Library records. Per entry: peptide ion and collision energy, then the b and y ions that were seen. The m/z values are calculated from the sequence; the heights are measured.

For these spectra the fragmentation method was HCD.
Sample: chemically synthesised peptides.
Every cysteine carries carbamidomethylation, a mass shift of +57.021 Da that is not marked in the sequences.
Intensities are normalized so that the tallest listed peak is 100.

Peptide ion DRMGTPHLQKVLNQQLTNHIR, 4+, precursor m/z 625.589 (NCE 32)
640.353  100 (y(5))
753.437  63 (y(6))
398.182  52 (b(7)²⁺)
539.305  31 (y(4))
540.288  30 (b(14)³⁺)
175.119  29 (y(1))
561.245  27 (b(5))
518.753  24 (b(9)²⁺)
688.877  24 (b(12)²⁺)
881.495  23 (y(7))
582.974  21 (b(15)³⁺)
632.335  18 (b(11)²⁺)
288.203  17 (y(2))
582.801  17 (b(10)²⁺)
454.724  15 (b(8)²⁺)
745.898  15 (b(13)²⁺)
425.262  14 (y(3))
795.357  14 (b(7))
320.680  11 (y(5)²⁺)
732.426  11 (y(12)²⁺)
809.928  10 (b(14)²⁺)
852.997  10 (y(14)²⁺)
377.222  8 (y(6)²⁺)
620.668  8 (b(16)³⁺)
618.844  7 (y(10)²⁺)
668.378  7 (y(11)²⁺)
738.052  7 (b(19)³⁺)
796.455  7 (y(13)²⁺)
329.652  6 (b(6)²⁺)
505.281  6 (y(8)²⁺)
569.000  6 (y(14)³⁺)
873.957  6 (b(15)²⁺)
908.441  5 (b(8))
213.135  4 (y(3)²⁺)
270.156  4 (y(4)²⁺)
441.251  4 (y(7)²⁺)
497.601  4 (b(13)³⁺)
562.302  4 (y(9)²⁺)
654.351  4 (b(17)³⁺)
1009.554  4 (y(8))
1036.499  4 (b(9))
1123.597  4 (y(9))
272.135  2 (b(2))
412.898  2 (y(10)³⁺)
647.038  2 (y(16)³⁺)
930.499  2 (b(16)²⁺)
421.892  1 (b(11)³⁺)
459.587  1 (b(12)³⁺)

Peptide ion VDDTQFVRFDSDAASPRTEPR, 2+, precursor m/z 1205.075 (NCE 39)
272.172  100 (y(2))
1223.569  39 (b(10))
1425.628  37 (b(12))
984.522  31 (y(9))
175.119  23 (y(1))
1040.514  14 (y(18)²⁺)
431.177  12 (b(4))
502.262  12 (y(4))
706.304  12 (b(6))
1186.581  11 (y(11))
330.130  10 (b(3))
559.236  10 (b(5))
593.794  10 (y(11)²⁺)
961.474  9 (b(8))
1098.027  9 (y(19)²⁺)
1118.019  9 (b(20)²⁺)
1069.493  7 (b(19)²⁺)
215.103  6 (b(2))
755.416  6 (y(6))
1108.542  6 (b(9))
401.214  5 (y(3))
724.842  4 (y(13)²⁺)
913.485  4 (y(8))
1567.702  4 (b(14))
842.448  3 (y(7))
1654.734  3 (b(15))

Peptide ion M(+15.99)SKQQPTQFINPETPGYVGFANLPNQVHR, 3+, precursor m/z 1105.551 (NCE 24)
834.934  100 (y(15)²⁺)
750.401  81 (y(6))
998.505  78 (y(18)²⁺)
1319.641  60 (b(11))
1252.655  58 (y(11))
1668.860  47 (y(15))
885.458  32 (y(16)²⁺)
1348.683  31 (y(24)²⁺)
619.287  27 (b(5))
1646.784  27 (b(14))
1055.527  26 (y(19)²⁺)
1351.723  25 (y(12))
1048.565  23 (y(9))
1205.598  23 (b(10))
977.528  21 (y(8))
1283.126  21 (b(23)²⁺)
823.896  19 (b(14)²⁺)
1195.633  16 (y(10))
546.761  14 (b(9)²⁺)
626.831  14 (y(11)²⁺)
660.324  14 (b(11)²⁺)
312.178  13 (y(2))
945.446  13 (b(8))
1031.999  13 (b(18)²⁺)
175.119  12 (y(1))
863.485  12 (y(7))
1092.514  12 (b(9))
603.303  10 (b(10)²⁺)
1185.603  10 (y(21)²⁺)
1571.808  10 (y(14))
773.372  9 (b(13)²⁺)
786.408  8 (y(14)²⁺)
982.465  8 (b(17)²⁺)
1134.044  8 (b(20)²⁺)
1226.584  8 (b(22)²⁺)
1476.741  8 (y(26)²⁺)
1769.908  8 (y(16))
363.170  6 (b(3))
411.246  6 (y(3))
491.228  6 (b(4))
900.933  6 (b(16)²⁺)
1169.562  6 (b(21)²⁺)
676.365  5 (y(12)²⁺)
1112.069  5 (y(20)²⁺)
1412.712  5 (y(25)²⁺)
1545.737  5 (b(13))
235.075  4 (b(2))
489.267  4 (y(8)²⁺)
757.897  4 (y(13)²⁺)
1300.156  4 (y(23)²⁺)
1996.004  4 (y(18))

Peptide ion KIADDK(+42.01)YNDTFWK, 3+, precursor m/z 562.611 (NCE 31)
713.383  100 (b(6))
810.378  96 (y(6))
333.192  58 (y(2))
696.335  56 (y(5))
973.441  48 (y(7))
581.308  35 (y(4))
147.113  30 (y(1))
480.261  25 (y(3))
543.277  23 (b(5))
428.250  20 (b(4))
876.446  17 (b(7))
242.186  9 (b(2))
313.223  9 (b(3))
357.195  7 (b(6)²⁺)
572.277  2 (y(8)²⁺)
1105.516  2 (b(9))

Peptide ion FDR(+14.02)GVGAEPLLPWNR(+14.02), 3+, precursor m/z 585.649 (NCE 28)
586.310  100 (y(4))
846.410  32 (b(8))
472.235  27 (b(9)²⁺)
293.658  21 (y(4)²⁺)
699.394  18 (y(5))
1056.547  15 (b(10))
909.531  11 (y(7))
528.777  10 (b(10)²⁺)
455.269  8 (y(7)²⁺)
717.368  8 (b(7))
489.257  6 (y(3))
585.319  6 (b(11)²⁺)
812.478  6 (y(6))
1169.631  5 (b(11))
423.709  4 (b(8)²⁺)
350.200  3 (y(5)²⁺)
189.135  2 (y(1))
303.178  2 (y(2))
589.309  2 (b(5))
359.188  1 (b(7)²⁺)
646.331  1 (b(6))

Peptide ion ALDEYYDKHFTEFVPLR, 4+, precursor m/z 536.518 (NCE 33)
385.256  100 (y(3))
175.119  19 (y(1))
193.132  18 (y(3)²⁺)
185.128  13 (b(2))
756.836  11 (b(12)²⁺)
631.393  9 (y(5))
288.203  8 (y(2))
300.155  8 (b(3))
484.324  7 (y(4))
857.933  7 (y(13)²⁺)
861.483  7 (y(7))
760.435  6 (y(6))
776.401  6 (y(12)²⁺)
653.648  5 (y(15)³⁺)
429.198  4 (b(4))
573.309  4 (y(9)²⁺)
637.356  4 (y(10)²⁺)
694.870  4 (y(11)²⁺)
830.370  4 (b(13)²⁺)
1008.551  4 (y(8))
592.261  3 (b(5))
572.291  2 (y(13)³⁺)
641.791  2 (b(10)²⁺)
1145.610  2 (y(9))
979.968  1 (y(15)²⁺)

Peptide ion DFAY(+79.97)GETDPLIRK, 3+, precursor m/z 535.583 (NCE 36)
626.435  100 (y(5))
313.721  36 (y(5)²⁺)
263.103  23 (b(2))
416.298  22 (y(3))
147.113  21 (y(1))
529.382  19 (y(4))
303.214  11 (y(2))
1028.573  11 (y(9))
842.509  10 (y(7))
334.140  9 (b(3))
741.462  8 (y(6))
514.790  7 (y(9)²⁺)
671.824  3 (y(11)²⁺)
371.235  2 (y(6)²⁺)
577.169  2 (b(4))
636.305  2 (y(10)²⁺)
971.552  2 (y(8))

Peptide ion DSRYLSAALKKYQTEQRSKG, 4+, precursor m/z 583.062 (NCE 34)
612.820  100 (y(10)²⁺)
676.868  100 (y(11)²⁺)
864.421  80 (b(8))
575.326  75 (y(5))
793.384  75 (b(7))
768.928  70 (y(13)²⁺)
805.416  70 (y(7))
522.231  65 (b(4))
722.347  60 (b(6))
635.315  55 (b(5))
733.410  50 (y(12)²⁺)
804.447  40 (y(14)²⁺)
1096.538  40 (y(9))
359.167  35 (b(3))
847.963  30 (y(15)²⁺)
933.475  30 (y(8))
204.134  25 (y(2))
288.167  25 (y(5)²⁺)
512.955  25 (y(13)³⁺)
548.773  25 (y(9)²⁺)
977.505  25 (b(9))
447.267  20 (y(4))
489.276  20 (y(12)³⁺)
536.634  20 (y(14)³⁺)
361.677  15 (b(6)²⁺)
397.196  15 (b(7)²⁺)
565.644  15 (y(15)³⁺)
203.066  10 (b(2))
403.212  10 (y(7)²⁺)
451.581  10 (y(11)³⁺)
617.351  10 (b(11)²⁺)
709.371  10 (b(18)³⁺)
1224.633  10 (y(10))

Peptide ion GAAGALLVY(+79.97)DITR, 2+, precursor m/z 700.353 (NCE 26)
959.460  100 (y(7))
846.376  84 (y(6))
747.307  50 (y(5))
1072.544  47 (y(8))
441.246  39 (b(6))
328.162  36 (b(5))
554.330  20 (b(7))
257.124  11 (b(4))
653.398  9 (b(8))
1143.581  8 (y(9))
1200.602  8 (y(10))
200.103  7 (b(3))
276.167  7 (y(2))
175.119  6 (y(1))
480.234  6 (y(7)²⁺)
504.278  6 (y(4))
536.776  5 (y(8)²⁺)
389.251  4 (y(3))
636.323  4 (y(11)²⁺)
129.066  3 (b(2))
600.805  1 (y(10)²⁺)
896.428  1 (b(9))
1124.539  1 (b(11))
1225.586  1 (b(12))
1271.640  1 (y(11))